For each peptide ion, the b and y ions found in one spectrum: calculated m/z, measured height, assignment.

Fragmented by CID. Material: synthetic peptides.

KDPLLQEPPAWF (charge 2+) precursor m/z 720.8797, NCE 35
	'1275.673': 2 [b11]
	'1197.630': 6 [y10]
	'1089.594': 32 [b10]
	'1018.557': 2 [b9]
	'987.493': 6 [y8]
	'921.504': 3 [b8]
	'874.409': 10 [y7]
	'824.451': 46 [b7]
	'746.351': 7 [y6]
	'695.409': 21 [b6]
	'638.340': 100 [b11²⁺]
	'617.308': 47 [y5]
	'567.350': 17 [b5]
	'545.301': 2 [b10²⁺]
	'520.255': 3 [y4]
	'509.782': 2 [b9²⁺]
	'454.266': 5 [b4]
	'352.166': 9 [y2]
	'244.129': 2 [b2]

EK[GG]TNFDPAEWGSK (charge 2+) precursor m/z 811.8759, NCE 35
	'1476.639': 2 [b12]
	'1332.585': 5 [b10]
	'1251.564': 29 [y11]
	'1150.516': 17 [y10]
	'1146.506': 8 [b9]
	'1036.473': 12 [y9]
	'1017.464': 2 [b8]
	'889.405': 43 [y8]
	'849.374': 21 [b6]
	'774.378': 100 [y7]
	'747.355': 5 [y12²⁺]
	'738.823': 2 [b12²⁺]
	'734.347': 5 [b5]
	'677.325': 3 [y6]
	'606.288': 8 [y5]
	'587.278': 1 [b4]
	'477.246': 32 [y4]
	'473.235': 4 [b3]
	'372.188': 7 [b2]
	'291.166': 10 [y3]